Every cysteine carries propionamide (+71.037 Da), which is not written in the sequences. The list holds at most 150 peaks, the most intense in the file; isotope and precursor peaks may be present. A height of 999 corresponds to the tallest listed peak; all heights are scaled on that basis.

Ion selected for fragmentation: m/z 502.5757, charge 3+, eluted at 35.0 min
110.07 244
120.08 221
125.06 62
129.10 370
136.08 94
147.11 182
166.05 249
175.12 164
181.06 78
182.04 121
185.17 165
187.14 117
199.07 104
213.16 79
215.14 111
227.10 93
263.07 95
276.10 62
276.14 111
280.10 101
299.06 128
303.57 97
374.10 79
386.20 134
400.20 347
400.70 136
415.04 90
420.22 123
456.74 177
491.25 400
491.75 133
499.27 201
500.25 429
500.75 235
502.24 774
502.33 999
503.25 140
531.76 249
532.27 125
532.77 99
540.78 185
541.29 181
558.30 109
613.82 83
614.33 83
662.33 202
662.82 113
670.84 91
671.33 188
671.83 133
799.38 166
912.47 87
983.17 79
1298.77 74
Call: NRLDYHISVQNM(ox)
How sure: high, 99%
Modified residues: oxidation on M12
Elemental formula: C63H100N20O21S
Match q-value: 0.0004
Protein: ATP synthase peripheral stalk subunit b, mitochondrial (ATP5PB, P13619)
Protein positions: 195-206
Peptide ends: one end was not made by the enzyme
Order taken from the database: N1-D4, V9-Q10
Peak annotations: 166.05 = y1, 280.10 = y2, 499.27 = b4, 662.33 = b5, 799.38 = b6, 400.20 = b6^2, 912.47 = b7, 456.74 = b7^2, 500.25 = b8^2, 613.82 = b10^2, 670.84 = b11^2, 263.07 = y2-NH3, 491.25 = b8-H2O^2, 540.78 = b9-H2O^2, 110.07 = Imm-H, 136.08 = Imm-Y, 400.70 = b6^2+i, 491.75 = b8-H2O^2+i, 500.75 = b8^2+i, 541.29 = b9-H2O^2+i

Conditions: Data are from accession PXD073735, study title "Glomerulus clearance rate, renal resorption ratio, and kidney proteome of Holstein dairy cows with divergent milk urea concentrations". Derived from Bos taurus. Sample conditions: strain: German Holstein; material: kidney cortex and medulla; medium: total mixed ration, 15% crude protein. The enzyme used for digestion was trypsin. MS instrument: Q Exactive HF.